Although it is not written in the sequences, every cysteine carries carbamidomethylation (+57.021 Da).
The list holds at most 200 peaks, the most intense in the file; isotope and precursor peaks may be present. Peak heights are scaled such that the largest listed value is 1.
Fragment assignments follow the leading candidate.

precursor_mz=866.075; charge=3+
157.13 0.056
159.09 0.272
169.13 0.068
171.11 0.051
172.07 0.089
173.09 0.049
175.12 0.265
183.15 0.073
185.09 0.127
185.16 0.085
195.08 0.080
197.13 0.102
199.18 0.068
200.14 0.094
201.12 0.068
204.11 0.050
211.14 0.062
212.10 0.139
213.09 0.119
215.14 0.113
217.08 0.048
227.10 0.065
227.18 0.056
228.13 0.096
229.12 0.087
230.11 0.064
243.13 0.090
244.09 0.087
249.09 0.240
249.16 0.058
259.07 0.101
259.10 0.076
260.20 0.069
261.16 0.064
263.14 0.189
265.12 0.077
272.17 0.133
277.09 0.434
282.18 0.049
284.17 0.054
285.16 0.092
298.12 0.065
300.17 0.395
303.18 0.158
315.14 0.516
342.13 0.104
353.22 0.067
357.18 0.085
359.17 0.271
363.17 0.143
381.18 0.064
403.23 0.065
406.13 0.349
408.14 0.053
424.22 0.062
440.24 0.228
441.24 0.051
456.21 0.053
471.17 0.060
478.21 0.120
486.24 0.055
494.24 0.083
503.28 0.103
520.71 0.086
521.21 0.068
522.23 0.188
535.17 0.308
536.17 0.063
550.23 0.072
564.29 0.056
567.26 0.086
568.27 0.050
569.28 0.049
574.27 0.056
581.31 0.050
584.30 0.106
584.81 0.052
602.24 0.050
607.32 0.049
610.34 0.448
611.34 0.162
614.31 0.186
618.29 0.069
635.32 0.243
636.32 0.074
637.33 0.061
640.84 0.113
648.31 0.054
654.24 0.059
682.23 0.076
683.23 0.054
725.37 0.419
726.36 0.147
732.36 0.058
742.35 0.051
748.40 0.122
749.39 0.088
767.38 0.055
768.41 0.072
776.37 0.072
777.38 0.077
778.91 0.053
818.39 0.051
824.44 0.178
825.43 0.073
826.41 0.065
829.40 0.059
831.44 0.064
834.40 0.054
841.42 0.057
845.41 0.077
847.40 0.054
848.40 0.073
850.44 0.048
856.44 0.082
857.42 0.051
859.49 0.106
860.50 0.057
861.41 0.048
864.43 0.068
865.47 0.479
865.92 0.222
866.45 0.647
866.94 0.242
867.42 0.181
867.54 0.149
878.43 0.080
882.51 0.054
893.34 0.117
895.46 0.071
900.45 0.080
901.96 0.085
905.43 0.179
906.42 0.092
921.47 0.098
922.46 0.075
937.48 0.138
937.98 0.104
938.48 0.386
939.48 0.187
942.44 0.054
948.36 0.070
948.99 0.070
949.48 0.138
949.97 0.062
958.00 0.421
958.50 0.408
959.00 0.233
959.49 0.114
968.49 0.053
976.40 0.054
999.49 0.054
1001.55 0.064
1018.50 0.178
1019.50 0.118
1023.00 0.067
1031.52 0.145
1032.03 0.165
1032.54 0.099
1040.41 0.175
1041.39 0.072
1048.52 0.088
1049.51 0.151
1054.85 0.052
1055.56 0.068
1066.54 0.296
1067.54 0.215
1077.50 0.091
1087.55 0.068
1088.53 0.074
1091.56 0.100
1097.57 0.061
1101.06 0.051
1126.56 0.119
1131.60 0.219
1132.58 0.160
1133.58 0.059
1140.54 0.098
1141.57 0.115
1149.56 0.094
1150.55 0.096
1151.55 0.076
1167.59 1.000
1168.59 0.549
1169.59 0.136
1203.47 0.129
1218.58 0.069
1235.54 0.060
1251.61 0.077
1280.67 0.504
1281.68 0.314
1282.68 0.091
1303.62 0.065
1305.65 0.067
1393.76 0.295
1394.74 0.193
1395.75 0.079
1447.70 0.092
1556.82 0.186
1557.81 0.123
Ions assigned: 171.11: GL internal; 175.12: y(1); 197.13: IT-18 internal; 199.18: LI-28 internal; 212.10: PN internal; 213.09: b(2)-64; 215.14: IT internal; 227.18: LI internal; 230.11: TQ internal; 249.09: a(2); 259.07: b(2)-18; 277.09: b(2); 303.18: y(2); 342.13: b(3)-64; 359.17: FPN internal; 406.13: b(3); 424.22: FYL internal; 440.24: y(3); 441.24: y(3) isotope; 471.17: b(4)-64; 522.23: PNFY internal; 535.17: b(4); 536.17: b(4) isotope; 584.30: y(10)^2; 610.34: y(5); 611.34: y(5) isotope; 635.32: PNFYL internal; 636.32: PNFYL internal isotope; 637.33: PNFYL internal 2nd isotope; 640.84: y(11)^2; 725.37: y(6); 748.40: PNFYLI internal; 778.91: y(13)^2; 824.44: y(7); 893.34: b(7); 938.48: y(8); 939.48: y(8) isotope; 948.99: y(16)-18^2; 949.48: y(16)-17^2; 958.00: y(16)^2; 958.50: y(16)^2 isotope; 959.00: y(16)^2 2nd isotope; 959.49: y(16)^2 3rd isotope; 1040.41: b(8); 1048.52: y(9)-18; 1049.51: y(9)-17; 1066.54: y(9); 1067.54: y(9) isotope; 1167.59: y(10); 1168.59: y(10) isotope; 1169.59: y(10) 2nd isotope; 1203.47: b(9); 1280.67: y(11); 1281.68: y(11) isotope; 1282.68: y(11) 2nd isotope; 1393.76: y(12); 1556.82: y(13); 1557.81: y(13) isotope
First choice: M[Oxidation]EEEFPNFYLITQNVDGLHQR
Probability: 99%
PTMs: oxidation on M1
Explained intensity: 46%
Backbone bonds with an ion: 17 of 20
Protein: NAD-dependent protein deacylase (cobB, O67919)
Position in protein: 77-97
Species: Aquifex aeolicus

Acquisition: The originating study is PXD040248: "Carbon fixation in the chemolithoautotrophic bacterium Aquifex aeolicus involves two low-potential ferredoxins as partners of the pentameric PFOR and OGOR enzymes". Sample source (organism): Aquifex aeolicus. Experimental condition: strain: VF5; material: cells; medium: SME mineral medium with thiosulfate under H2/CO2; time: late exponential phase; extract: total protein extract (5% SDS), S-Trap digestion. Proteins were digested with trypsin. Setup: Q Exactive, HCD.